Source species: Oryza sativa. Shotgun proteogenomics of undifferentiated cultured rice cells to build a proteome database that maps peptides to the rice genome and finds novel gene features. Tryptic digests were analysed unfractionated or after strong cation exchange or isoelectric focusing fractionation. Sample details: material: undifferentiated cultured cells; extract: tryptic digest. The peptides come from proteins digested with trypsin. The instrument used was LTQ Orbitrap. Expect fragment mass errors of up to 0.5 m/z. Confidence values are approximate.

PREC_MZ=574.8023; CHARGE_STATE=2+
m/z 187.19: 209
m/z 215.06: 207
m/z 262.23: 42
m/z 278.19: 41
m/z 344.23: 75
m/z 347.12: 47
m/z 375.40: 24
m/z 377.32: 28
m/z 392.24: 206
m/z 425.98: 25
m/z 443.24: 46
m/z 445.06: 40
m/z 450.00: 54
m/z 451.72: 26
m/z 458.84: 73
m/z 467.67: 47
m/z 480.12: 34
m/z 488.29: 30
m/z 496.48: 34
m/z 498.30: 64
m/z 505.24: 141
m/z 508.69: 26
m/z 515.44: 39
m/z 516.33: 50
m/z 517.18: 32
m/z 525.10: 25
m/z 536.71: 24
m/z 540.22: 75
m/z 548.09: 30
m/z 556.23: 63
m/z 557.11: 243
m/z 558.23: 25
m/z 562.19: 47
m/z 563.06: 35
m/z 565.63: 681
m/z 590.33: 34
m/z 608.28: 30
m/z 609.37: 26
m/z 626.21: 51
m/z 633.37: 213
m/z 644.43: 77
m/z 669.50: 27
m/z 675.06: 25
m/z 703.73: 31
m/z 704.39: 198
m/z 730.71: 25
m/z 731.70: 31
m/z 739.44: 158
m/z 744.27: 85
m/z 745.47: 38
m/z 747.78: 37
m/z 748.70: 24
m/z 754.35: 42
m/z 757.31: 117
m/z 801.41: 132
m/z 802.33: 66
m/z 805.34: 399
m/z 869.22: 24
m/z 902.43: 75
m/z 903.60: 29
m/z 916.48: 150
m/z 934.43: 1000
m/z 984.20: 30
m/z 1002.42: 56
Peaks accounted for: y2 +MK (278.19) | y3 +N (392.24) | y4 +L (505.24) | y5 +Q (633.37) | y6 +A (704.39) | y7 +T (805.34) | y8 +E (934.43) | b2 +TL (215.06) | b3 +E (344.23) | b4 +T (445.06) | b5 +A (516.33) | b6 +Q (644.43) | b7 +L (757.31) | b9 +NM (1002.42) | y8-H2O (916.48) | b5-H2O (498.30) | b6-H2O (626.21) | b7-H2O (739.44) | a2 (187.19) | prec-H2O^2 (565.63)
Rank 1: TLETAQLNMK
Probability: 99%
PTMs: none
Chemical formula: C48H85N13O17S
Share of listed intensity explained: 68%
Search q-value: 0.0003
Neutral mass: 1147.590 Da
Order taken from the database: T1-L2